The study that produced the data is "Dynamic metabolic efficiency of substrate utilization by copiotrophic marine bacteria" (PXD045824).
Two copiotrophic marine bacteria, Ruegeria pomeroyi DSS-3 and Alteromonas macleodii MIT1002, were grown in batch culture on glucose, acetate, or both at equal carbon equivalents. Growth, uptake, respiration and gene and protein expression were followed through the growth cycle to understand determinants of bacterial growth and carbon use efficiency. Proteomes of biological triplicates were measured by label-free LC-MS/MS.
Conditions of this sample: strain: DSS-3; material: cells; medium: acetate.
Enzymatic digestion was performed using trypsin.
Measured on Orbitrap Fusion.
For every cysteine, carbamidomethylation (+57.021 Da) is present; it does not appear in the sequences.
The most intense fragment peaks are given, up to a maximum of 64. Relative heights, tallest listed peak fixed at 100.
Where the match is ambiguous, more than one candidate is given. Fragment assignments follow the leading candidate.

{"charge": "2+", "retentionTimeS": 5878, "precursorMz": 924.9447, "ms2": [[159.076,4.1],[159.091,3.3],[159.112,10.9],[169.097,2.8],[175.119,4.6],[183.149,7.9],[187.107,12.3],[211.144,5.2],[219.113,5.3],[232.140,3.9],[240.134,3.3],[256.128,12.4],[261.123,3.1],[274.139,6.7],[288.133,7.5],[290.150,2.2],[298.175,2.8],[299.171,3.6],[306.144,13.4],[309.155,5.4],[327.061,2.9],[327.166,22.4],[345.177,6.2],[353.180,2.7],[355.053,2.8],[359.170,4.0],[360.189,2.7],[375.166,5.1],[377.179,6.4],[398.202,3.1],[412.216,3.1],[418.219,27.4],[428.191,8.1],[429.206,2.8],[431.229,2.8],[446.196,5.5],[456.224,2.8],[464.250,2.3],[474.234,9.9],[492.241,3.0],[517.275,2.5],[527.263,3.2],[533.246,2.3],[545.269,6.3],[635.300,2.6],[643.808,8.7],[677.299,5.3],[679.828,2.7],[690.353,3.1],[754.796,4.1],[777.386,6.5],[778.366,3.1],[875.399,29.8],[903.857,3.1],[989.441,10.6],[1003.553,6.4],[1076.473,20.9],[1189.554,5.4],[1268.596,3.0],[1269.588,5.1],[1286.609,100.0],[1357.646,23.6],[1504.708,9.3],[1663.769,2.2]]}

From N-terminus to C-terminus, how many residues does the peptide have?
The peptide has 18 residues.

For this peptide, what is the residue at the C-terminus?
Arginine, R.

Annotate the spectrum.
175.119  y1
232.140  y2
418.219  y3
533.246  y4
677.299  y6
875.399  y8
989.441  y9
1076.473  y10
1189.554  y11
1286.609  y12
643.808  y12++
1357.646  y13
1504.708  y14
187.107  b2
274.139  b3
345.177  b4
492.241  b5
1268.596  y12-H2O
1269.588  y12-NH3
635.300  y12-NH3++
169.097  b2-H2O
256.128  b3-H2O
327.166  b4-H2O
474.234  b5-H2O
545.269  b6-H2O
159.112  a2
464.250  a5
159.076  int. SA
183.149  int. PI-CO
211.144  int. PI
219.113  int. AF
288.133  int. SAF-H2O
290.150  int. AFA
298.175  int. PIS
306.144  int. SAF
377.179  int. SAFA
412.216  int. PISN
159.091  imm. W

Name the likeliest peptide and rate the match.
1. SVSAFAPISNPTGSDWGR (0.99)

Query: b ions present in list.
b2, b3, b4 and b5.

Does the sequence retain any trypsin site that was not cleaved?
No.